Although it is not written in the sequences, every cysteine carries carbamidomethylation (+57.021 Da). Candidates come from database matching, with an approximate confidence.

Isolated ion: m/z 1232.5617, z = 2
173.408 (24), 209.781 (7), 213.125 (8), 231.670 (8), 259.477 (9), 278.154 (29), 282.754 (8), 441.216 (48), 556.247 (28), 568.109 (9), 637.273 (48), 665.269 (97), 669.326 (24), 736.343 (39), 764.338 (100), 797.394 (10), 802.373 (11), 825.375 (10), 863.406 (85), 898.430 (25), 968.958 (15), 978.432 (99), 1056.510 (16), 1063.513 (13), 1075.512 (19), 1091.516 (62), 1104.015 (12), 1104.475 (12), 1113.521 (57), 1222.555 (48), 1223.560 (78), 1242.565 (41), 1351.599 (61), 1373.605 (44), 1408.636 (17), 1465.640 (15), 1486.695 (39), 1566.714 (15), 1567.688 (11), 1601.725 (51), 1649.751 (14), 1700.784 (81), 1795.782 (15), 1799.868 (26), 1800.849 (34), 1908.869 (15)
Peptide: [-17.0265]-QFGPDHVVDLMEGGTTQLDYMK (confidence 99%)
Modifications: cyclisation to pyroglutamate on the N-terminus; Calculated monoisotopic mass: 2463.1086 Da; Precursor error: +0.1 ppm; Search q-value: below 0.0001; Protein match: Leucine-binding protein domain-containing protein (FEAC_21700, A0A0D8FSZ8); Position in protein: 138-159; Taxon: Ferrimicrobium acidiphilum; Measured neutral mass: 2463.109 Da; Residues whose order the peaks leave open: Q1-D5, M21-K22
Identified fragments: 278.154 y2, 441.216 y3, 556.247 y4, 637.273 a6, 665.269 b6, 669.326 y5, 736.343 a7, 764.338 b7, 797.394 y6, 825.375 b16-H2O 2+, 863.406 b8, 898.430 y7, 968.958 y17 2+, 978.432 b9, 1056.510 y9, 1091.516 b10, 1113.521 y10, 1222.555 b11, 1223.560 parent-H2O 2+, 1242.565 y11, 1351.599 b12, 1373.605 y12, 1408.636 b13, 1465.640 b14, 1486.695 y13, 1601.725 y14, 1700.784 y15, 1795.782 b17, 1799.868 y16, 1908.869 b18

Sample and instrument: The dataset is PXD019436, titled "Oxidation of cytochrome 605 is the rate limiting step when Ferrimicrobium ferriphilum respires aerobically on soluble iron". The sample is from Ferrimicrobium acidiphilum DSM 19497. Recorded for this sample: strain: DSM 19497; material: cells. The proteins had been digested by trypsin. Peptides were fragmented with HCD and the spectra were recorded on Orbitrap Fusion.